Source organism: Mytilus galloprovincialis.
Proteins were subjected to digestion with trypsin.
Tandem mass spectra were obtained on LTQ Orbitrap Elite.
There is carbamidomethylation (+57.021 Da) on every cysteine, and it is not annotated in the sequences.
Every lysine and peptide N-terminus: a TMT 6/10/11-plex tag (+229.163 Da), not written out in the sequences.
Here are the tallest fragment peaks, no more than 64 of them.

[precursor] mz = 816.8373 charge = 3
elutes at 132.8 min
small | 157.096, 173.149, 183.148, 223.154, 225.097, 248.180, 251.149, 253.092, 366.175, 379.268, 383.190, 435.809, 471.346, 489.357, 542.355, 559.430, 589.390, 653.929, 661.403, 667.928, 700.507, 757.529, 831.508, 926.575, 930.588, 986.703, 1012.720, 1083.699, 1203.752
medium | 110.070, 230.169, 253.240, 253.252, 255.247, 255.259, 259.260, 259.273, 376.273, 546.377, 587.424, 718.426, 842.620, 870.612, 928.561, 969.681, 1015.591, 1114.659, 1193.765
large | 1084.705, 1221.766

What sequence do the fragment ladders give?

The precursor ion at m/z 816.8373 carries charge 3+, so its neutral mass is 2447.490 Da.

y fragments, read from the C-terminus, starting with one water and one proton (19.018):
y1 376.273: +357.255 = K(+229.16)
y2 489.357: +113.084 = L/I
y3 546.377: +57.020 = G
y4 661.403: +115.026 = D
y5 718.426: +57.023 = G
y6 831.508: +113.082 = L/I
y7 928.561: +97.053 = P
y8 1015.591: +87.030 = S
y9 1114.659: +99.068 = V
Remaining mass between the last y ion and MH+: 1333.84 = a gap (residues unknown)

b series from the N-terminal end, starting value H+ (1.007):
b1 587.424: +586.417 = K(+229.16) with the terminal +229.16
b2 700.507: +113.083 = L/I
b3 757.529: +57.022 = G
b4 870.612: +113.083 = L/I
b5 969.681: +99.069 = V
b6 1084.705: +115.024 = D
b7 1221.766: +137.061 = H

The complement of y 1114.659 lies 113.08 from b 1221.766: L/I

Record: peptide KIGLVDHIVSPLGDGLK, matched; mass 2447.508 Da, calculated. The ladders do not distinguish L from I.

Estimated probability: 99%
Labelled peaks:
110.07,immonium H
223.15,internal HI-28
225.10,internal DH-28
230.17,tag ion
251.15,internal HI
253.09,internal DH
366.18,internal DHI
376.27,y1
379.27,b3^2
383.19,internal PLGD
435.81,b4^2
471.35,y2-18
489.36,y2
546.38,y3
559.43,a1
587.42,b1
661.40,y4
667.93,b8^2
700.51,b2
718.43,y5
757.53,b3
831.51,y6
842.62,a4
870.61,b4
928.56,y7
969.68,b5
1015.59,y8
1084.71,b6
1114.66,y9
1193.77,a7
1203.75,b7-18
1221.77,b7